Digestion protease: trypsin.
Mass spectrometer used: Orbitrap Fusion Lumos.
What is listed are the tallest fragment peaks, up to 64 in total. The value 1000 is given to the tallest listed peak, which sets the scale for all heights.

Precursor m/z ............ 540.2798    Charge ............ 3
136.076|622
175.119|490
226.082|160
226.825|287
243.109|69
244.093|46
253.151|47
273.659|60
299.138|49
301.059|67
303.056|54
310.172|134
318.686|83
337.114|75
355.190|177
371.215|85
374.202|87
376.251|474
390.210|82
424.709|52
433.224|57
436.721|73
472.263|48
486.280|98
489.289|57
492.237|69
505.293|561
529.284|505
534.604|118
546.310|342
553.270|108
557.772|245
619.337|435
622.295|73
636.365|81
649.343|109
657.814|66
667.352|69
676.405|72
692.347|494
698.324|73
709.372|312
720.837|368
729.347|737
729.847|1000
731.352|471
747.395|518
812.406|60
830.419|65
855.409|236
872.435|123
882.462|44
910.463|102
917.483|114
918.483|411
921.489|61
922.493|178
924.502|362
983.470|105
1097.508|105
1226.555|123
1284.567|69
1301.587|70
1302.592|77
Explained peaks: {"y1 +R": 175.119, "y4 +TGR": 489.289, "y5 +G": 546.310, "y5++": 273.659, "y6 +Y": 709.372, "y6++": 355.190, "y7 +Y": 872.435, "y7++": 436.721, "y9++ +NQ": 557.772, "y10++ +E": 622.295, "b1 +(tmtpro)-A": 376.251, "b2 +E": 505.293, "b3 +N": 619.337, "b4 +Q": 747.395, "b5 +Y": 910.463, "y3-NH3": 371.215, "y4-NH3": 472.263, "y5-NH3": 529.284, "y6-NH3": 692.347, "y7-NH3": 855.409, "y8-NH3": 983.470, "y8-NH3++": 492.237, "y9-NH3": 1097.508, "y10-NH3": 1226.555, "a5": 882.462, "prec-NH3+++": 534.604, "int EN-H2O": 226.082, "int NQ": 243.109, "int EN": 244.093, "imm Y": 136.076}
Best match: (tmtpro)-AENQYYGTGRR
Confidence: 0.99
Other contenders: none in contention
Mods: a TMTpro tag on the N-terminus; Monoisotopic mass: 1617.8184 Da; Explained intensity: 54%; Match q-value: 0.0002; Measured neutral mass: 1617.818 Da